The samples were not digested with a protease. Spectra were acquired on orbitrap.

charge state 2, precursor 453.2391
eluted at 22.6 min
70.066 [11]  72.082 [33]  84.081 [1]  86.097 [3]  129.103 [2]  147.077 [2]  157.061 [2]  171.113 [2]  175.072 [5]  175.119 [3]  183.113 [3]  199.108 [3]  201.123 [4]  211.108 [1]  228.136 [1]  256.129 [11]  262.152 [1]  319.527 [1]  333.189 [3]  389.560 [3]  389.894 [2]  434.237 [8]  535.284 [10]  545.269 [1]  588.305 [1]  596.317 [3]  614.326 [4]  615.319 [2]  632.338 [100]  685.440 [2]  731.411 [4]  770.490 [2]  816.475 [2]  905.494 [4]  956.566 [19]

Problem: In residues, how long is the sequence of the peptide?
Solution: Residues: 9.

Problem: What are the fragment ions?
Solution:
ion	m/z
imm. P	70.066
imm. V	72.082
a(2)	147.077
b(2)-H2O	157.061
internal PT-CO	171.113
b(2)	175.072
y(1)	175.119
internal PT	199.108
b(3)-H2O	256.129
y(2)	262.152
y(3)	333.189
y(4)	434.237
y(5)	535.284
y(6)-H2O	614.326
y(6)	632.338
y(7)	731.411

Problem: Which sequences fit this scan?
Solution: SSVPTTASR - near certain, 99%

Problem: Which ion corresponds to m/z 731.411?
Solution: m/z 731.411 is assigned as y(7), that is, the last 7 residues (VPTTASR), charge 1+.

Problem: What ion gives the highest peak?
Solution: That's y(6) at m/z 632.338, in other words the last 6 residues (PTTASR), charge 1+.

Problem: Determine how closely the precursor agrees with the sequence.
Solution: Expected m/z 453.2380; deviation +2.5 ppm.